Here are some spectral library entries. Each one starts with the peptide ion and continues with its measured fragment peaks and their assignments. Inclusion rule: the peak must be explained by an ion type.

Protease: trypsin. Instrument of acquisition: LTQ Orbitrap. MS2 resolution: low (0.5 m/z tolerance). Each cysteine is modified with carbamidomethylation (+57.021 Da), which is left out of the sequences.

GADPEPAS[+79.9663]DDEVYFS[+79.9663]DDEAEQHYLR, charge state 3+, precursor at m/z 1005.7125
470.11 (I=0.128) (b5),
746.30 (I=0.112) (y12-98^2),
817.03 (I=0.175) (y19^3 or y20-98^3),
849.41 (I=0.069) (y20^3),
876.98 (I=0.135) (y13^2),
886.40 (I=0.147) (y21-18^3),
930.66 (I=0.476) (y23-98^3),
1048.68 (I=0.063) (y16^2),
1140.77 (I=0.114) (y18-98^2),
1175.82 (I=0.250) (y19-98^2),
1215.95 (I=0.040) (y19-18^2),
1224.83 (I=1.000) (y19^2),
1263.47 (I=0.033) (b12),
1264.40 (I=0.033) (b12+i),
1273.81 (I=0.873) (y20^2),
1386.60 (I=0.062) (y22^2)
How sure: very high, 98%